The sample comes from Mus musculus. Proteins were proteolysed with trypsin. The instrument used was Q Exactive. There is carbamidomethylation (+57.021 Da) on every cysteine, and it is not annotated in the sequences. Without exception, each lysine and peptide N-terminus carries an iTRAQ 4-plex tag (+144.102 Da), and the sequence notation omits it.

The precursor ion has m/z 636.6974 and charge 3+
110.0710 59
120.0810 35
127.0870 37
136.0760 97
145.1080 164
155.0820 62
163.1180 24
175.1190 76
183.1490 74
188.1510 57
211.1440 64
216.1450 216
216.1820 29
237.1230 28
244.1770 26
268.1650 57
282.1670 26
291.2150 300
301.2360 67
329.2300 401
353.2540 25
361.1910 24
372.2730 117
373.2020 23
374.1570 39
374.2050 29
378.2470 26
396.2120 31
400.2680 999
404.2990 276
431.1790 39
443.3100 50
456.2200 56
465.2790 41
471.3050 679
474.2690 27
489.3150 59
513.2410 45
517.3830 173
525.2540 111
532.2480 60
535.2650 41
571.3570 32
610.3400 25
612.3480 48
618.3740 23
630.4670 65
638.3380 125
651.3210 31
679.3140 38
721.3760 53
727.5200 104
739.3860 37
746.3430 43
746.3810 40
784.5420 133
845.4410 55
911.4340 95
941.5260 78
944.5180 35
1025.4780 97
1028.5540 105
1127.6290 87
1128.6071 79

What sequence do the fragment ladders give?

With a charge of 3+, the precursor at m/z 636.6974 amounts to 1907.070 Da as a neutral molecule.

The y ions, taken from the C-terminus, build up from water plus a proton (19.018):
y1 291.2150: +272.1972 = K(+144.10)
y2 404.2990: +113.0840 = L/I
y3 517.3830: +113.0840 = L/I
y4 630.4670: +113.0840 = L/I
y5 727.5200: +97.0530 = P
y6 784.5420: +57.0220 = G
What is left from the last y ion to MH+: 1123.54 = an unassigned stretch

b ions, from the N-terminus, starting at a proton (1.007):
b1 282.1670: +281.1597 = H with the terminal +144.10
b2 396.2120: +114.0450 = N
b3 525.2540: +129.0420 = E
b4 638.3380: +113.0840 = L/I
b5 739.3860: +101.0480 = T
b7 911.4340: +172.0480 = tentatively D + G, order unknown
b8 1025.4780: +114.0440 = N

The complement of y 784.5420 lies 99.06 from b 1025.4780: V

That gives HNELT<gap 172.0480>NVGPLLLK; these steps do not settle the rest. I and L are not distinguished.

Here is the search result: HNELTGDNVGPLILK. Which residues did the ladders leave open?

172.0480 = GD (calculated 172.048)
Calculated mass 1907.072 Da; observed 1907.070 Da.

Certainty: confident
Fragment matches: 110.0710 (imm(H)) | 145.1080 (tag ion) | 268.1650 (internal GPL) | 282.1670 (b1) | 291.2150 (y1) | 361.1910 (b5-H2O++) | 396.2120 (b2) | 404.2990 (y2) | 456.2200 (b7++) | 513.2410 (b8++) | 517.3830 (y3) | 525.2540 (b3) | 610.3400 (a4) | 630.4670 (y4) | 638.3380 (b4) | 721.3760 (b5-H2O) | 727.5200 (y5) | 739.3860 (b5) | 784.5420 (y6) | 911.4340 (b7) | 1025.4780 (b8)